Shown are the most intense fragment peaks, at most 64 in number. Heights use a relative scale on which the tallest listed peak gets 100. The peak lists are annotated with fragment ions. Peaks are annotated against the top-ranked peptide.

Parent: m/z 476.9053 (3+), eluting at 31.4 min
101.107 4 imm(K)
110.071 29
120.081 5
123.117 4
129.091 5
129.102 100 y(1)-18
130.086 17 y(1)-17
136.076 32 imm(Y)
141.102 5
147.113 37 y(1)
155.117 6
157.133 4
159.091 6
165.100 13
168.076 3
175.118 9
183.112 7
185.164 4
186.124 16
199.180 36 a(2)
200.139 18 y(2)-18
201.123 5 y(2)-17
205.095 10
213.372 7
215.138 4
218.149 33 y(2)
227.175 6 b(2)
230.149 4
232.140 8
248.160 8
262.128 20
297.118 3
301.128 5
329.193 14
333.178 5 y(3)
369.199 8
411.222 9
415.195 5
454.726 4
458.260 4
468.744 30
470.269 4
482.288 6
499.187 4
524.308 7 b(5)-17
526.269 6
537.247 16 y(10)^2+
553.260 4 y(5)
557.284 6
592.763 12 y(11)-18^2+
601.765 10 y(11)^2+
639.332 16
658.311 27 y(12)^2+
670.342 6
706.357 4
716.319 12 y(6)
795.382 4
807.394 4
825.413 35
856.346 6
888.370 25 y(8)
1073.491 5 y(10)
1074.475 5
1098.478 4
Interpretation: ILEGKGDYGYDAK
Conf.: high
Calculated monoisotopic mass: 1427.6933 Da
Intensity explained: 53%
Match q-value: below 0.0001
Order not fixed by the main ion series: G4-K5, G6-D7, G9-Y10

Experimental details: Taxonomy: Maribacter sp. MAR_2009_72. Recorded for this sample: strain: MAR_2009_72 (DSM 29384); material: cells; medium: HaHa_100V with 0.3 g/L casamino acids; treatment: galactose; dose: 2 g/L; time: harvest at OD600 0.25. Proteolysis was carried out with trypsin. Instrument and fragmentation method: Q Exactive HF, HCD.